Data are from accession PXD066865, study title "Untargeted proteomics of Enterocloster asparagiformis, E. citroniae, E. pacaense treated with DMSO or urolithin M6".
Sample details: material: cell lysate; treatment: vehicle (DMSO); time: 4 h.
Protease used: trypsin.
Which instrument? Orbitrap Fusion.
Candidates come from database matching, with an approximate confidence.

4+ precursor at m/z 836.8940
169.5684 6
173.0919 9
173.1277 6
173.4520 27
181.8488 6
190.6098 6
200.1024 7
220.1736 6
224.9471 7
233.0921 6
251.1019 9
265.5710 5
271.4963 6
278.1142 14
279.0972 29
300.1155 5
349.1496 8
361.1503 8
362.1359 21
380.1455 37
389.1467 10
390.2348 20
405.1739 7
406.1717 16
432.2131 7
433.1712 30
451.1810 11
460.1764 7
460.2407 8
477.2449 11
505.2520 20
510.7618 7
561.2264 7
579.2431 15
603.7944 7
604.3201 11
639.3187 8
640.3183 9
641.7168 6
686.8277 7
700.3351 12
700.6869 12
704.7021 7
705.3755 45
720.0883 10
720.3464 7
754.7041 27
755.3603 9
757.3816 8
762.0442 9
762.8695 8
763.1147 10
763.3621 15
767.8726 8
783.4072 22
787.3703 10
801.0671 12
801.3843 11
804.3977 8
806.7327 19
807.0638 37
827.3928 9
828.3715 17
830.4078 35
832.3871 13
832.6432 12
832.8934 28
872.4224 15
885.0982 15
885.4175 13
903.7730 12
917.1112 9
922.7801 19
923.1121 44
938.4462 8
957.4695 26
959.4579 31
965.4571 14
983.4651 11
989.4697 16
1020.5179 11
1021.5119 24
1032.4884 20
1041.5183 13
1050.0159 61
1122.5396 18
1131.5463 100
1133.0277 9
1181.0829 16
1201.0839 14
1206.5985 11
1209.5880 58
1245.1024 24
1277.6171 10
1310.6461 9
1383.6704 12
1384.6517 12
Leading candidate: YDTAQGGYAGVYGQGLHTVEAGEDSITVDGK(cm)K, low; else YDTAQGGYAGVYGQGLHTVEAGEDSITVDGKK(cm), very low
Too few site-determining ions to place the modification firmly.
Peak labels, assuming the first:
y21++: 1131.5463
y20++: 1050.0159
y23++: 1209.5880
y6: 705.3755
y27+++ isotope: 923.1121
y23+++ isotope: 807.0638
b3: 380.1455
y24+++: 830.4078
b4-H2O: 433.1712
b2: 279.0972
p-NH3++++ isotope: 832.8934
y21+++: 754.7041
y18++: 957.4695
y24++: 1245.1024
y19++: 1021.5119
b3-H2O: 362.1359
y4: 505.2520
y3: 390.2348
y27+++: 922.7801
y23+++: 806.7327
y21-H2O++: 1122.5396
int(QGGY): 406.1717
y22++: 1181.0829
b5: 579.2431
y16++: 872.4224
y23-NH3++: 1201.0839
y28+++: 965.4571
int(GGY): 278.1142
y20-NH3++: 1041.5183
p-H2O++++: 832.3871
p-NH3++++: 832.6432
y20+++: 700.3351
y27++: 1383.6704
y26+++: 903.7730
y5: 604.3201
y9: 1020.5179
y11: 1206.5985
b4: 451.1810
y12: 1277.6171
a2: 251.1019
int(TA): 173.0919
y12++: 639.3187
int(YGQ): 349.1496
b5-H2O: 561.2264
y11++: 603.7944
y9++: 510.7618
int(AQ): 200.1024